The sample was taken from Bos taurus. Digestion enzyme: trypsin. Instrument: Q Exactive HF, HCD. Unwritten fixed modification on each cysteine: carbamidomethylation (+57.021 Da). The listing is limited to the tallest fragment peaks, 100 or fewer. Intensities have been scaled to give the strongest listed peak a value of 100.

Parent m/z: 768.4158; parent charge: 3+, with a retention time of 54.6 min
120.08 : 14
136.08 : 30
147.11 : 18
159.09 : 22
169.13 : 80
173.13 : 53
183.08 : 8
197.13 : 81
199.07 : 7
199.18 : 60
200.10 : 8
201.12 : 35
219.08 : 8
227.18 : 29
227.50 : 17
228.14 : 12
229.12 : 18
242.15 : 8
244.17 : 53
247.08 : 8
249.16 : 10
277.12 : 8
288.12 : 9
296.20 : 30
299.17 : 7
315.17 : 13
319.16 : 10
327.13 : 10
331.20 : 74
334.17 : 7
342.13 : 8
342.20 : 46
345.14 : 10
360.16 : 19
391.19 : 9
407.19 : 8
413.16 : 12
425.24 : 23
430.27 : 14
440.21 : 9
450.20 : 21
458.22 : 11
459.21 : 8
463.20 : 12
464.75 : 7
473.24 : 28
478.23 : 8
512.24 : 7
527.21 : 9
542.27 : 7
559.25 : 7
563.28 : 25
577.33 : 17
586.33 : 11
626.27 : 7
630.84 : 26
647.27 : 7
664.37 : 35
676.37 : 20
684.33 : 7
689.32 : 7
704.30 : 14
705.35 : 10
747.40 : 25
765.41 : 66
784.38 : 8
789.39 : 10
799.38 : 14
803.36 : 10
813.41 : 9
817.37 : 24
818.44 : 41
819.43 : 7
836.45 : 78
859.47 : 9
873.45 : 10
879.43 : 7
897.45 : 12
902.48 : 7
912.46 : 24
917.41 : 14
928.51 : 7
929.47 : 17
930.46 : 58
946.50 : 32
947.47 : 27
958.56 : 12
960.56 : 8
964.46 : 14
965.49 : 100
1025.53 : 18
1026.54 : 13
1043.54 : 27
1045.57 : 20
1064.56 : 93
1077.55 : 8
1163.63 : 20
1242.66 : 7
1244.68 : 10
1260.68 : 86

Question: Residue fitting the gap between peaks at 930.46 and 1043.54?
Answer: Between the peaks lies a gap of 113.08, matching leucine or isoleucine (L/I), for which the residue mass is 113.08.

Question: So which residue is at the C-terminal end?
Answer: Residue: lysine (K).

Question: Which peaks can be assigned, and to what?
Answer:
147.11,y1 +K
244.17,y2 +P
331.20,y3 +S
430.27,y4 +V
577.33,y5 +F
664.37,y6 +S
765.41,y7 +T
836.45,y8 +A
965.49,y9 +E
1064.56,y10 +V
1163.63,y11 +V
1260.68,y12 +P
630.84,y12^2+
859.47,y17^2+
227.18,b2 +LI
342.20,b3 +D
473.24,b4 +M
586.33,b5 +L
873.45,b8 +SEA
930.46,b9 +G
1043.54,b10 +L
747.40,y7-H2O
818.44,y8-H2O
819.43,y8-NH3
947.47,y9-H2O
1242.66,y12-H2O
784.38,b7-H2O
912.46,b9-H2O
1025.53,b10-H2O
199.18,a2
169.13,internal PV-CO
173.13,internal LS-CO
197.13,internal PV
201.12,internal LS
229.12,internal ID
288.12,internal SEA
296.20,internal PVV
334.17,internal SFV
345.14,internal SEAG
360.16,internal IDM
407.19,internal ATSF
425.24,internal PVVE
120.08,imm F

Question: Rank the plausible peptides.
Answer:
* LIDMLSEAGLPVVEATSFVSPK: 99%

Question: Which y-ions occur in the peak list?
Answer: y1, y2, y3, y4, y5, y6, y7, y8, y9, y10, y11, y12 and y17.